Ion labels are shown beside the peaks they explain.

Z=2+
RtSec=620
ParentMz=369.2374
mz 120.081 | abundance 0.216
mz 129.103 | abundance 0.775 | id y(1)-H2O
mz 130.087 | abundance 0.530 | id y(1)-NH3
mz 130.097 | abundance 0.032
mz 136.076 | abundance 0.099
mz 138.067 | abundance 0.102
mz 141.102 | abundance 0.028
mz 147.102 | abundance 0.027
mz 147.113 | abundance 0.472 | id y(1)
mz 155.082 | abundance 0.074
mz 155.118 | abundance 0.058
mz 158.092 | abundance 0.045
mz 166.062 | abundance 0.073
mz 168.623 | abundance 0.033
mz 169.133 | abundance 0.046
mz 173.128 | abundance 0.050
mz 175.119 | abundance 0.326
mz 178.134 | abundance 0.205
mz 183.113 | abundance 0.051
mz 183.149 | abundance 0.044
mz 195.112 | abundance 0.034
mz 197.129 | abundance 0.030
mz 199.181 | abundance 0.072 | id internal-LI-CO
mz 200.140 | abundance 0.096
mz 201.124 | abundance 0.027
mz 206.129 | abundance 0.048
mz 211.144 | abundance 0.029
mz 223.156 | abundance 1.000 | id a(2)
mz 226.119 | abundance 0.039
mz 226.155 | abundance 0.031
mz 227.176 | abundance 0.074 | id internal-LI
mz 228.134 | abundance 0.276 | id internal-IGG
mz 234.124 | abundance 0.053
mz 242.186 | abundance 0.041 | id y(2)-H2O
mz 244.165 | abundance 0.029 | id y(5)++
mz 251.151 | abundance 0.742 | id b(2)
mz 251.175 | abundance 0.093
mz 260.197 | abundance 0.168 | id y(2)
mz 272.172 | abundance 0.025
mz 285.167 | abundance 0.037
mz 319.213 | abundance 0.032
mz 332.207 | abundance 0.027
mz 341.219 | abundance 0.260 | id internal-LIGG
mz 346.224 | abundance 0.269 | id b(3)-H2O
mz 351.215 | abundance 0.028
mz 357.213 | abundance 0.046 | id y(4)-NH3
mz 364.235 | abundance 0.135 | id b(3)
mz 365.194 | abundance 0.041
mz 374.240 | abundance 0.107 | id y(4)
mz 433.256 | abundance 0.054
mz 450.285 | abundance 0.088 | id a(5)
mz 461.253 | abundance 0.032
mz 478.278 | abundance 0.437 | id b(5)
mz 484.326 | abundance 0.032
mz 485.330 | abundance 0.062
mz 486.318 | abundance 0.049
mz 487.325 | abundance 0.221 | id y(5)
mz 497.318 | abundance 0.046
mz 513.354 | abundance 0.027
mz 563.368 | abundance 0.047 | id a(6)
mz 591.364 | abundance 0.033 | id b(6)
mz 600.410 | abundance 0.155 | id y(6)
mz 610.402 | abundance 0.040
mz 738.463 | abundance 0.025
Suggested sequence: HLIGGIK - 95%
Theoretical neutral mass: 736.4596 Da
Matched intensity: 70%
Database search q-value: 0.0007
Protein: F-box DNA helicase 1 (FBH1, Q8NFZ0)
Protein positions: 771-777
Measured neutral mass: 736.460 Da
Specificity: one end was not made by the enzyme
Order not fixed by the main ion series: none

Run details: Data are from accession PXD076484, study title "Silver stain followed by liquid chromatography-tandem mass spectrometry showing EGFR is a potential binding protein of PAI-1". Sample organism: Homo sapiens. Sample details: strain: Panc-1; material: pancreatic ductal adenocarcinoma cells; treatment: pull-down with bait Flag-PAI-1; extract: anti-Flag immunoprecipitate. Proteins were subjected to digestion with trypsin. Run on Q Exactive Plus, fragmented with HCD.